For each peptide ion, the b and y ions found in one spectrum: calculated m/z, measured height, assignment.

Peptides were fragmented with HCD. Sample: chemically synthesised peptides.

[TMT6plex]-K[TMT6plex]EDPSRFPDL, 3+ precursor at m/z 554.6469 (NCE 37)
132.1019 10 y1+
294.2177 30 b1++
344.1816 80 y3+
358.7390 60 b2++
416.2525 999 b3++
464.7788 20 b4++
491.2500 20 y4+
508.2949 50 b5++
586.3454 10 b6++
831.4359 330 y7+
946.4629 10 y8+

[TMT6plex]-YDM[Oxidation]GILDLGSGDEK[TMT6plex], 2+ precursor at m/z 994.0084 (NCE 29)
376.2757 270 y1+
393.2336 260 b1+
505.3183 949 y2+
508.2605 849 b2+
620.3453 50 y3+
655.2959 110 b3+
677.3668 110 y4+
712.3173 50 b4+
764.3987 90 y5+
821.4202 340 y6+
825.4014 170 b5+
934.5043 999 y7+
938.4855 120 b6+
1049.5312 210 y8+
1053.5125 589 b7+
1162.6154 210 y9+
1166.5964 90 b8+
1223.6179 20 b9+
1310.6500 50 b10+
1332.7208 120 y11+
1479.7562 170 y12+
1482.6984 230 b12+
1594.7832 40 y13+
1611.7410 40 b13+

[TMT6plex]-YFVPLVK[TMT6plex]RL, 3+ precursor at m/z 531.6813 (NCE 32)
132.1019 20 y1+
288.2030 50 y2+
323.2341 30 y3++
372.7683 70 y4++
393.2336 260 b1+
477.8367 330 y6++
527.3709 170 y7++
540.3019 609 b2+
600.9052 480 y8++
639.3704 999 b3+
645.4609 40 y3+
653.4204 350 b7++
849.5072 220 b5+
954.6661 220 y6+

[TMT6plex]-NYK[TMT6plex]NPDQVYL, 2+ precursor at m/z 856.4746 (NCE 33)
295.1652 50 y2+
344.2131 70 b1+
507.2765 30 b2+
538.3187 30 b5++
595.8322 999 b6++
659.8615 959 b7++
709.3956 799 b8++
734.3719 20 y6+
790.9273 340 b9++
864.5344 40 b3+
978.5773 70 b4+
1190.6570 30 b6+
1205.6727 10 y8+
1318.7156 20 b7+
1368.7361 10 y9+
1417.7839 10 b8+

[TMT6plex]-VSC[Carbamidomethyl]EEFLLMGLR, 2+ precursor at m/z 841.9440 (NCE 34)
175.1190 709 y1+
288.2030 50 y2+
329.2386 999 b1+
345.2245 170 y3+
416.2707 220 b2+
476.2650 160 y4+
576.3013 90 b3+
589.3490 110 y5+
702.4331 70 y6+
705.3439 170 b4+
834.3865 400 b5+
849.5015 220 y7+
978.5441 140 y8+
981.4549 300 b6+
1094.5389 280 b7+
1107.5867 70 y9+
1207.6230 180 b8+
1267.6173 80 y10+
1338.6635 40 b9+
1354.6494 340 y11+
1395.6849 40 b10+

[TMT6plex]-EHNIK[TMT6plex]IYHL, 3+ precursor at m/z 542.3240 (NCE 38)
132.1019 20 y1+
248.6395 70 b2++
269.1608 549 y2+
305.6609 360 b3++
359.2128 130 b1+
362.2030 110 b4++
432.2242 100 y3+
451.7867 10 y5++
496.2717 180 b2+
508.3287 10 y6++
540.8319 999 b5++
545.3082 30 y4+
565.3502 10 y7++
597.3740 719 b6++
610.3146 150 b3+
633.8796 10 y8++
678.9056 549 b7++
723.3987 60 b4+
747.4351 30 b8++
902.5661 30 y5+

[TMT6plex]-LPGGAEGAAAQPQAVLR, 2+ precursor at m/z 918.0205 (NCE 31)
175.1190 80 y1+
288.2030 20 y2+
343.2543 999 b1+
387.2714 10 y3+
440.3070 20 b2+
458.3085 20 y4+
497.3285 20 b3+
554.3500 20 b4+
625.3871 40 b5+
683.4199 160 y6+
746.8970 290 y16++
754.4297 50 b6+
811.4785 60 y7+
882.5156 80 y8+
953.5527 100 y9+
1024.5898 50 y10+
1081.6113 90 y11+
1152.6211 70 b11+
1210.6538 30 y12+
1395.7339 10 y15+
1492.7866 190 y16+

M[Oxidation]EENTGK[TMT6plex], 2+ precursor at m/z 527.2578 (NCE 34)
277.0853 679 b2+
376.2757 140 y1+
406.1279 569 b3+
433.2972 999 y2+
534.3448 539 y3+
648.3878 789 y4+
777.4304 619 y5+
906.4730 100 y6+

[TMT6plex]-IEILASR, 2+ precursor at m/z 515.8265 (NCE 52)
175.1190 480 y1+
262.1510 80 y2+
333.1881 60 y3+
343.2543 310 b1+
446.2722 50 y4+
472.2969 999 b2+
559.3562 50 y5+
585.3809 220 b3+
688.3988 20 y6+
698.4650 40 b4+

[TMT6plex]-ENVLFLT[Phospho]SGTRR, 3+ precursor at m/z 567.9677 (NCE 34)
166.1137 20 y2++
175.1190 440 y1+
245.1482 70 y4++
288.6642 579 y5++
331.2201 40 y2+
359.2128 70 b1+
473.2557 360 b2+
489.2892 70 y4+
572.3242 999 b3+
576.3212 140 y5+
685.4082 739 b4+
832.4766 380 b5+
945.5607 40 b6+

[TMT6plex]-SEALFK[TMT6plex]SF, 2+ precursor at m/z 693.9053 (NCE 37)
317.2022 270 b1+
446.2448 599 b2+
517.2819 729 b3+
567.8498 440 b6++
610.3762 450 y3+
611.3658 300 b7++
630.3660 999 b4+
757.4446 490 y4+
777.4344 609 b5+
870.5287 290 y5+
941.5658 360 y6+
1070.6084 190 y7+

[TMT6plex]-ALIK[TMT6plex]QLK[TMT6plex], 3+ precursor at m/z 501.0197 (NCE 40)
301.2073 450 b1+
376.2757 999 y1+
414.2914 509 b2+
442.8203 150 b4++
487.8418 170 y4++
489.3598 629 y2+
506.8496 240 b5++
527.3754 280 b3+
544.3838 240 y5++
600.9258 210 y6++
617.4184 340 y3+
974.6763 70 y4+

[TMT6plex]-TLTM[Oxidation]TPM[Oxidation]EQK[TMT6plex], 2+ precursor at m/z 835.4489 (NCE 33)
331.2179 999 b1+
376.2757 786 y1+
439.2362 131 y5++
444.3019 999 b2+
504.3343 786 y2+
545.3496 802 b3+
633.3769 311 y3+
692.3850 442 b4+
793.4327 835 b5+
877.4651 982 y5+
978.5128 229 y6+
1166.5635 65 b8+
1226.5958 131 y8+
1294.6221 49 b9+
1339.6799 82 y9+